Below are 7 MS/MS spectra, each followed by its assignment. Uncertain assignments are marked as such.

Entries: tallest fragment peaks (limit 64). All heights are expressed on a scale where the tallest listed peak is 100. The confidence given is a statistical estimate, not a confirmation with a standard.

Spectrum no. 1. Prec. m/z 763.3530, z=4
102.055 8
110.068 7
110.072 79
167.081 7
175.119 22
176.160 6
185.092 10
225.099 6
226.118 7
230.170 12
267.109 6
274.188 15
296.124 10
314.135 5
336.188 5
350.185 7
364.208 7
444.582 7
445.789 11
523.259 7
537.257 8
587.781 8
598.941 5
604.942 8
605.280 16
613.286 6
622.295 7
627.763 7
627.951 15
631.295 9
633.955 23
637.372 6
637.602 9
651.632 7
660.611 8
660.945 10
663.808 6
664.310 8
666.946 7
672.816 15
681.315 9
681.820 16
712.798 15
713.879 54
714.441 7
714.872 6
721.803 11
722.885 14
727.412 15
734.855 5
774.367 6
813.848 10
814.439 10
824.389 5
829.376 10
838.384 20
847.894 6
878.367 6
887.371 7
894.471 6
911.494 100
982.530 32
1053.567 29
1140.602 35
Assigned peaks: {"911.494": "y8", "110.072": "immonium H", "1140.602": "y11", "982.530": "y9", "1053.567": "y10", "175.119": "y1", "838.384": "b14-H3PO4 2+", "681.820": "b11-H3PO4 2+", "274.188": "y2", "727.412": "y6", "230.170": "intact tag", "721.803": "b11-H2O 2+", "813.848": "b13-H2O 2+", "814.439": "y7", "296.124": "PSE-H2O internal", "185.092": "PS internal", "637.602": "b15 3+", "631.295": "b10-H3PO4 2+", "587.781": "b9-H3PO4 2+", "537.257": "b8-H3PO4 2+", "102.055": "immonium E", "664.310": "y25 4+", "350.185": "b4-H3PO4 2+", "887.371": "b14 2+", "627.763": "b9-H2O 2+", "364.208": "y6 2+", "226.118": "PQ internal", "167.081": "PS-H2O internal", "878.367": "b14-H2O 2+", "267.109": "EH internal", "894.471": "y8-NH3", "225.099": "HS internal", "314.135": "PSE internal"}
Top candidate: [+229.1629]-S[+79.9663]RDESASETSTPSEHSAAPSPQVEVR (probable)
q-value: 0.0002; From protein: Unconventional myosin-XVIIIa (Myo18a, D3ZFD0); Residues: 145-170; Measured neutral mass: 3049.383 Da

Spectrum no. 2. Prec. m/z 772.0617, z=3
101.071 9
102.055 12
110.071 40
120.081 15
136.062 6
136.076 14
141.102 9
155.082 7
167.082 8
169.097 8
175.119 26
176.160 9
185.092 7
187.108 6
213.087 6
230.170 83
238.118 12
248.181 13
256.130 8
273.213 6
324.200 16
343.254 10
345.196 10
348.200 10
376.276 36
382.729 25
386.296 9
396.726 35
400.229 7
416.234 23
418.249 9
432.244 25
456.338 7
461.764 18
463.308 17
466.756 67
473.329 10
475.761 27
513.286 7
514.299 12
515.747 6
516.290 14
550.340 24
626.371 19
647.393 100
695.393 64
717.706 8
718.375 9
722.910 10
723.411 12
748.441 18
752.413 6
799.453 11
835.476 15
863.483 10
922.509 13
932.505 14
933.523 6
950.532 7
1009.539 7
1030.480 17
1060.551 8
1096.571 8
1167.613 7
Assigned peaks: {"647.393": "y4", "230.170": "intact tag", "695.393": "b5-H3PO4", "376.276": "y1", "550.340": "y3", "416.234": "b2", "626.371": "b4", "748.441": "y5", "463.308": "y2", "1030.480": "b8-H2O", "324.200": "y4 2+", "835.476": "y6", "922.509": "y7", "238.118": "PAS-H2O internal", "863.483": "b7-H3PO4", "345.196": "b1", "1096.571": "y9", "256.130": "PAS internal", "1009.539": "y8", "513.286": "b3", "1167.613": "y10"}
Top candidate: [+229.1629]-DAPIS[+79.9663]PASVASSSSTPSSK[+229.1629] (secure)
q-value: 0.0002; Measured neutral mass: 2313.163 Da

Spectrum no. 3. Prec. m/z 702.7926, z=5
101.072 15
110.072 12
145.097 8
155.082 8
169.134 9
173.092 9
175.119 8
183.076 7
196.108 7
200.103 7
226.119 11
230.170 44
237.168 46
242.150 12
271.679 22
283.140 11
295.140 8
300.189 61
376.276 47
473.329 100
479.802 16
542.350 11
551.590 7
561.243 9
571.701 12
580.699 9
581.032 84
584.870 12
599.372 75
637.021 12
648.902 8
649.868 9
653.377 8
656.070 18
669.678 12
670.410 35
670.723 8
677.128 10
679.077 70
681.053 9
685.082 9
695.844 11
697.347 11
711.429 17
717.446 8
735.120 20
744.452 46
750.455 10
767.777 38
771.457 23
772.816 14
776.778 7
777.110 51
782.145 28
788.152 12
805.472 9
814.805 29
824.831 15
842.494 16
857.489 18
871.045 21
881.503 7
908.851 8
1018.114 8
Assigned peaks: {"473.329": "y2", "581.032": "b9 3+", "599.372": "y4-H3PO4", "300.189": "y4-H3PO4 2+", "777.110": "b14 3+", "376.276": "y1", "237.168": "y2 2+", "230.170": "intact tag", "670.410": "y5-H3PO4", "814.805": "b15 3+", "771.457": "y6-H3PO4", "271.679": "y3-H3PO4 2+", "871.045": "b9 2+", "857.489": "b16 3+", "656.070": "b11 3+", "479.802": "b4 2+", "842.494": "y7-H3PO4", "101.072": "immonium Q", "242.150": "IQ internal", "584.870": "b6 2+", "697.347": "y4", "542.350": "y3-H3PO4", "226.119": "PQ internal", "173.092": "AT internal", "155.082": "AT-H2O internal", "1018.114": "b12-H3PO4 2+", "648.902": "b7 2+", "145.097": "AT-CO internal", "200.103": "QA internal"}
Top candidate: [+229.1629]-ELEK[+229.1629]PIQSK[+229.1629]PQS[+79.9663]PVIQATAGS[+79.9663]PK[+229.1629] (secure)
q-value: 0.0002; From protein: Brefeldin A-inhibited guanine nucleotide-exchange protein 2 (Arfgef2, Q7TSU1); Residues: 207-229; Measured neutral mass: 3508.927 Da

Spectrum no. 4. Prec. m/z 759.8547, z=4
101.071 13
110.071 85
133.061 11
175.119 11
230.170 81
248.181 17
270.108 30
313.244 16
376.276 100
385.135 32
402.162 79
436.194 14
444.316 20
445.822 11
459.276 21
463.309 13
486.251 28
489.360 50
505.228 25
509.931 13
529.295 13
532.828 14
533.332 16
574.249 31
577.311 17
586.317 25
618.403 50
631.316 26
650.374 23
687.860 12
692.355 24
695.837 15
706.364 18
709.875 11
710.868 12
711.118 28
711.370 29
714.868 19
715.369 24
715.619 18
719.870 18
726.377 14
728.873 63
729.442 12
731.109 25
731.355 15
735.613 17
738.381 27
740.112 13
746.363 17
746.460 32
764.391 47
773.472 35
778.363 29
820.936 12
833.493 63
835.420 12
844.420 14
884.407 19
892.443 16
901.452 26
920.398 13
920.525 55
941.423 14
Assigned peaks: {"376.276": "y1", "110.071": "immonium H", "230.170": "intact tag", "833.493": "y5", "920.525": "y6", "618.403": "y3", "489.360": "y2", "746.460": "y4", "574.249": "b3-H3PO4", "270.108": "PDG internal", "778.363": "b10-H3PO4 2+", "505.228": "b2", "586.317": "y9 2+", "692.355": "y11 2+", "884.407": "b12-H3PO4 2+", "577.311": "y9-H2O 2+", "941.423": "b14-H3PO4 2+", "101.071": "immonium Q", "920.398": "b7-H3PO4", "529.295": "y7 2+", "687.860": "b9-H3PO4 2+"}
Top candidate: [+229.1629]-C[+57.0215]DS[+79.9663]ASSTPK[+229.1629]T[+79.9663]PDGGHSSQEIK[+229.1629] (uncertain); [+229.1629]-C[+57.0215]DSAS[+79.9663]STPK[+229.1629]T[+79.9663]PDGGHSSQEIK[+229.1629] (outside chance); [+229.1629]-C[+57.0215]DSASST[+79.9663]PK[+229.1629]T[+79.9663]PDGGHSSQEIK[+229.1629] (outside chance); [+229.1629]-C[+57.0215]DSASS[+79.9663]TPK[+229.1629]T[+79.9663]PDGGHSSQEIK[+229.1629] (outside chance)
Measured neutral mass: 3035.390 Da

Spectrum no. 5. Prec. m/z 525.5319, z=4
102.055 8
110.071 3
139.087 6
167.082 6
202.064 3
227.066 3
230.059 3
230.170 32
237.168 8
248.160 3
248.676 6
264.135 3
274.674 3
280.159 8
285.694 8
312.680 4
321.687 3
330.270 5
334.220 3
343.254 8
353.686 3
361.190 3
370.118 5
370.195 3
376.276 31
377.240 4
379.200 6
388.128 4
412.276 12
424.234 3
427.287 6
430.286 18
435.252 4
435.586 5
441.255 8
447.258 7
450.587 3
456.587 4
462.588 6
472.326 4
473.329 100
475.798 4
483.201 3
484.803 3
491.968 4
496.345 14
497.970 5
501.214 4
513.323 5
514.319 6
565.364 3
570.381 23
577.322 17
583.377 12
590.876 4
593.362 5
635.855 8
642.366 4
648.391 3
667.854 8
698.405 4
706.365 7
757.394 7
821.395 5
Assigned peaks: {"473.329": "y2", "230.170": "intact tag", "376.276": "y1", "570.381": "y3", "430.286": "b2", "577.322": "b3", "412.276": "b2-H2O", "102.055": "immonium E", "343.254": "b1", "237.168": "y2 2+", "667.854": "b8-H3PO4 2+", "285.694": "y3 2+", "757.394": "b5-CH4SO", "706.365": "b4", "513.323": "b3-CH4SO", "821.395": "b5", "590.876": "y7-H3PO4 2+", "642.366": "b4-CH4SO", "334.220": "y4 2+", "648.391": "y8-H3PO4 2+"}
Top candidate: [+229.1629]-LSM[+15.9949]EDSK[+229.1629]S[+79.9663]PPPK[+229.1629] (probable); [+229.1629]-LSM[+15.9949]EDS[+79.9663]K[+229.1629]SPPPK[+229.1629] (outside chance)
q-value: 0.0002; From protein: Regulation of nuclear pre-mRNA domain-containing protein (Rprd1b, B5DEK0); Residues: 127-138; Measured neutral mass: 2098.098 Da

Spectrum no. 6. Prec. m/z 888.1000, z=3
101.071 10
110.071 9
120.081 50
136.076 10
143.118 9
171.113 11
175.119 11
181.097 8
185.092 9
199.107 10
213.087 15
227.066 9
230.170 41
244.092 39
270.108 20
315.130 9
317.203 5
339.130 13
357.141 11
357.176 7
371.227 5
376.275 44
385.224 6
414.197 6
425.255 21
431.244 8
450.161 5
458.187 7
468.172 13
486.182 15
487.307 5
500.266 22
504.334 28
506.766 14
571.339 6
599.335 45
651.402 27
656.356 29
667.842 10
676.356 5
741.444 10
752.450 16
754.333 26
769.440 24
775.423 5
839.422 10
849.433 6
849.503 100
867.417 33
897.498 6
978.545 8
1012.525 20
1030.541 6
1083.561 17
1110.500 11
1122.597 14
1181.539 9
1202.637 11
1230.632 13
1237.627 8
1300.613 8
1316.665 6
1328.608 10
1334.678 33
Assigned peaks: {"849.503": "y5", "120.081": "immonium F", "599.335": "b4-H3PO4", "376.275": "y1", "230.170": "intact tag", "244.092": "QD internal", "867.417": "b6", "1334.678": "y10", "656.356": "b5-H3PO4", "504.334": "y2", "651.402": "y3", "754.333": "b5", "769.440": "b6-H3PO4", "500.266": "b3-H3PO4", "425.255": "y5 2+", "270.108": "PDG internal", "1012.525": "b8-H3PO4", "1083.561": "b9-H3PO4", "752.450": "y4", "213.087": "PD internal", "486.182": "PDGSE internal", "1122.597": "y8", "1230.632": "b10-H3PO4", "1110.500": "b8", "171.113": "GI internal", "357.141": "PDGS internal", "101.071": "immonium Q", "1328.608": "b10", "667.842": "y10 2+", "199.107": "PT internal", "839.422": "a6", "143.118": "GI-CO internal", "185.092": "PD-CO internal", "1181.539": "b9", "315.130": "QDA internal", "431.244": "b2", "1237.627": "y9", "181.097": "PT-H2O internal", "978.545": "y6", "1300.613": "a10", "357.176": "IQD internal", "897.498": "b7-H3PO4", "1316.665": "y10-H2O", "414.197": "GIQD internal", "317.203": "b1", "487.307": "y2-NH3"}
Top candidate: [+229.1629]-SNS[+79.9663]VGIQDAFPDGSEPTFQK[+229.1629] (secure)
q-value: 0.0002; From protein: AT-rich interaction domain 1A (Arid1a, D4A3E3); Residues: 1179-1198; Measured neutral mass: 2661.278 Da

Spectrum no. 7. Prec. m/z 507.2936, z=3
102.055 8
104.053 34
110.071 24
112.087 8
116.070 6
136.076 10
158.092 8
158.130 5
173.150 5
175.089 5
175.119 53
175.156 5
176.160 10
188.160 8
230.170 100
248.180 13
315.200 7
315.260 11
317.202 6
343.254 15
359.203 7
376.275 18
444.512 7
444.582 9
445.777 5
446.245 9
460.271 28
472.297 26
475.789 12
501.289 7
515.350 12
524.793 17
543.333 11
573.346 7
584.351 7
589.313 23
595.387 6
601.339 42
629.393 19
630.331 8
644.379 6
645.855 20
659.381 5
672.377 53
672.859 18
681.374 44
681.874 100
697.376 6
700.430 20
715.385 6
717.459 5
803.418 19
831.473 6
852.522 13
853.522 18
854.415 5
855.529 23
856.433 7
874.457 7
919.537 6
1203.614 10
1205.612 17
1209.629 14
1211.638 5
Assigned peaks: {"230.170": "intact tag", "672.377": "b4", "175.119": "y1", "601.339": "b3", "104.053": "immonium M", "460.271": "y6 2+", "472.297": "b2", "589.313": "y8 2+", "700.430": "y4-NH3", "803.418": "b5", "629.393": "y3-NH3", "524.793": "y7 2+", "343.254": "b1", "515.350": "y2-NH3", "315.260": "a1", "112.087": "immonium R-NH3", "158.092": "y1-NH3", "102.055": "immonium E", "315.200": "y3-NH3 2+", "573.346": "a3", "501.289": "precursor-H2O 3+", "874.457": "b6", "644.379": "a4", "919.537": "y6", "831.473": "y5-NH3", "717.459": "y4"}
Top candidate: [+229.1629]-LEEAMANK[+229.1629]R (secure)
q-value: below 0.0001; From protein: Glutathione S-transferase omega-1 (Gsto1, Q9Z339); Residues: 153-161; Measured neutral mass: 1518.859 Da

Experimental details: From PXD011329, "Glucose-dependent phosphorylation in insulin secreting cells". In terms of species, the sample is from Rattus norvegicus. The study asks how glucose stimulation changes protein phosphorylation and kinase activity over time in insulin-secreting rat beta-cells. INS-1E cells were exposed to high glucose (16.7 mM) or kept at low glucose (2.5 mM) for 5, 30 and 60 min. Samples were TMT10plex-multiplexed, so each run holds several conditions, and both phospho-enriched and non-enriched fractions were analysed. RIPA lysis, TCEP reduction, iodoacetamide alkylation, methanol/chloroform precipitation, trypsin/LysC digestion, TMT10plex labelling and pooling, TiO2 phosphopeptide enrichment; nano RP-LC MS/MS on an LTQ Orbitrap Elite with C18 PepMap columns. Proteolysis was carried out with trypsin. MS instrument: LTQ Orbitrap Elite.